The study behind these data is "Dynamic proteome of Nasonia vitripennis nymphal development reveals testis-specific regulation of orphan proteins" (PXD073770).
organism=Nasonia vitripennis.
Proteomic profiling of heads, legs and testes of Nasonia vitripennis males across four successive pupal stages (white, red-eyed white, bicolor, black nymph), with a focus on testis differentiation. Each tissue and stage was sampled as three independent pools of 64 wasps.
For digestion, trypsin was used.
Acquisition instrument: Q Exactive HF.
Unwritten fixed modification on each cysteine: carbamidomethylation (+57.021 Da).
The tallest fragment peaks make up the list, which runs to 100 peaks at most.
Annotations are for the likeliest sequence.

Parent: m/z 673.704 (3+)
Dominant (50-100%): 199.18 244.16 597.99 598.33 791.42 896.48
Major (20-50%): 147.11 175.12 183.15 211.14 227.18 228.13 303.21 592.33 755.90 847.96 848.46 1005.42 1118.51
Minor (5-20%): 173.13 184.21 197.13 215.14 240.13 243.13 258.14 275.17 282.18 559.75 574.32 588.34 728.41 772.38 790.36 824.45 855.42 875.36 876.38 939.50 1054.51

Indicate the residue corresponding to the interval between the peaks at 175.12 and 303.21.
The gap amounts to 128.09; the matching residue is lysine (K) at residue mass 128.09.

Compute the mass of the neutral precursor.
Neutral mass: 2018.090 Da; formula: (m/z − 1.00728) × 3.

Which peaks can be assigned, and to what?
y1 175.12; internal LP-CO 183.15; internal LP 211.14; b3 228.13; internal EK-H2O 240.13; internal EK 258.14; internal PLA 282.18; y2 303.21; y5 588.34; y16+++ 597.99; y16+++ isotope 598.33; y13++ 755.90; y14++ 791.42; y15++ 847.96; y15++ isotope 848.46; y16++ 896.48; y8 939.50

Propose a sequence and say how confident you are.
GGLPLATENVKDHVVGEKR, probability 0.99